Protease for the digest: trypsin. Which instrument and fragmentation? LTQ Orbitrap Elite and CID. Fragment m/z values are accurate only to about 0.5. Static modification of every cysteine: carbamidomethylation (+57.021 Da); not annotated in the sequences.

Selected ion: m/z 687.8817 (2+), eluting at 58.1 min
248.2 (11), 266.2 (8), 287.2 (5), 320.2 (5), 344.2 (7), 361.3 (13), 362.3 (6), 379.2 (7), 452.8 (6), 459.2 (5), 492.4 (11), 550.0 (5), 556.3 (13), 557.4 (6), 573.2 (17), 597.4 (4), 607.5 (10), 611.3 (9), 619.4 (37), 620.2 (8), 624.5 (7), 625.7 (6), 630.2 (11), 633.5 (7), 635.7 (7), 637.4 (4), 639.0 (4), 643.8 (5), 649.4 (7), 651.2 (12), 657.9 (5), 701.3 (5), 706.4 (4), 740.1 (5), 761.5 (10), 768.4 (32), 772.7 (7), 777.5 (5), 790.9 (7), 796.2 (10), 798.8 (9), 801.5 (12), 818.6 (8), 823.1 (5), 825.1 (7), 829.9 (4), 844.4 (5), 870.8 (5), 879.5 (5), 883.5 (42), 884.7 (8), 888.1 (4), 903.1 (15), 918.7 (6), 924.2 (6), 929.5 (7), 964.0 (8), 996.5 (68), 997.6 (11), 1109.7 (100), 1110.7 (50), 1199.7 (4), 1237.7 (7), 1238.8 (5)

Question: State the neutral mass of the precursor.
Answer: The expression (m/z − 1.00728) × 2 evaluates to 1373.749 Da.

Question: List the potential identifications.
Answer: {"HKLIDVISMYR": "almost certain"}

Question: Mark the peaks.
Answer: y4 (556.3), y6 (768.4), y7 (883.5), y8 (996.5), y9 (1109.7), y10 (1237.7), y10++ (619.4), b2 (266.2), b3 (379.2), b4 (492.4), b5 (607.5), b6 (706.4), y2-H2O (320.2), b2-H2O (248.2), b3-H2O (361.3), b7-H2O (801.5), y4 iso1 (557.4), y8 iso1 (997.6), y9 iso1 (1110.7), y10 iso1 (1238.8)

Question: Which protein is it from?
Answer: Apolipoprotein B-100 (APOB, P04114), residues 4260 to 4270.